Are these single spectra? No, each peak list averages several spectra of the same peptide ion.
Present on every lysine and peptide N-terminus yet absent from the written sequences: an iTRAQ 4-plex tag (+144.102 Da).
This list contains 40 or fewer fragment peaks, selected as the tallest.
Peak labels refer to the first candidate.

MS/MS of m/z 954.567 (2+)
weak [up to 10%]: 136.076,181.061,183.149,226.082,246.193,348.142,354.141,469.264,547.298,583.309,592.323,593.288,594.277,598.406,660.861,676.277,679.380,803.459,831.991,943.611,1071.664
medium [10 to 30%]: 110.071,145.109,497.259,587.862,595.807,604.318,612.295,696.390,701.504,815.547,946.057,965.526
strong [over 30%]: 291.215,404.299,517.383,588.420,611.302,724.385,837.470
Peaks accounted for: {"291.215": "y1 +K", "404.299": "y2 +L", "517.383": "y3 +L", "588.420": "y4 +A", "701.504": "y5 +I", "815.547": "y6 +N", "943.611": "y7 +Q", "1071.664": "y8 +Q", "831.991": "y13 2+", "497.259": "b3 +THN", "611.302": "b4 +N", "724.385": "b5 +L", "837.470": "b6 +L", "965.526": "b7 +Q", "547.298": "b8 2+ +Q", "604.318": "b9 2+ +N", "660.861": "b10 2+ +I", "593.288": "b4-H2O", "594.277": "b4-NH3", "595.807": "b9-NH3 2+", "469.264": "a3", "583.309": "a4", "696.390": "a5", "946.057": "precursor-NH3 2+", "110.071": "Imm-H", "145.109": "whole tag", "612.295": "b4 isotope"}
Match: THNNLLQQNIALLK [near certain, 99%]
Monoisotopic mass: 1907.1196 Da; Bond coverage: 12 of 13; Stretches of unproven order: H2-N3

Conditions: Organism(s): Plasmodium falciparum. Dissociation method: HCD.